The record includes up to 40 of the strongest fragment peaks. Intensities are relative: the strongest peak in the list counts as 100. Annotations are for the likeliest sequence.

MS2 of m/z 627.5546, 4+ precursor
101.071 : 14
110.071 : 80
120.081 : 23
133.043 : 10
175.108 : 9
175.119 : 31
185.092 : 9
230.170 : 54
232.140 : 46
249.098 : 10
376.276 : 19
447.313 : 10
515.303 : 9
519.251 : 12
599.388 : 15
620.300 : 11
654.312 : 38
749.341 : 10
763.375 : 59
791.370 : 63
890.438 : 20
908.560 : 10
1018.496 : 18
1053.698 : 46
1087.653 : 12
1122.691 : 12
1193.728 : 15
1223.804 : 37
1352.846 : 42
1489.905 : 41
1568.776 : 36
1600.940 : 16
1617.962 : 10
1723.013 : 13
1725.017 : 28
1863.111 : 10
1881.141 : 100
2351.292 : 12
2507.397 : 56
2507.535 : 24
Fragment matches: 175.119 is y1+, 232.140 is y2+, 519.251 is y5+, 620.300 is y6+, 749.341 is y7+, 1568.776 is y12+, 185.092 is b2-H2O+, 175.108 is a2+, 101.071 is imm(Q), 120.081 is imm(F), 133.043 is imm(C(cam)), 230.170 is intact tag
Call: TTQFSC(cam)TLGEK(tmt)FEETTADGR
Certainty: probable, 90%
Lower-ranked matches: none
Calculated monoisotopic mass: 2506.1849 Da
Backbone bonds with an ion: 6 of 19
Taxon: Homo sapiens
Precursor neutral mass: 2506.189 Da

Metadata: The specimen is from Homo sapiens. Sample conditions: material: esophageal biopsy; multiplexed: Barrett's esophagus, paired adjacent normal and non-Barrett's control biopsies. Proteolysis: trypsin. The data come from Q Exactive HF-X. Peaks come from MaxQuant's processed lists, in which most multiply charged fragments are given as 1+.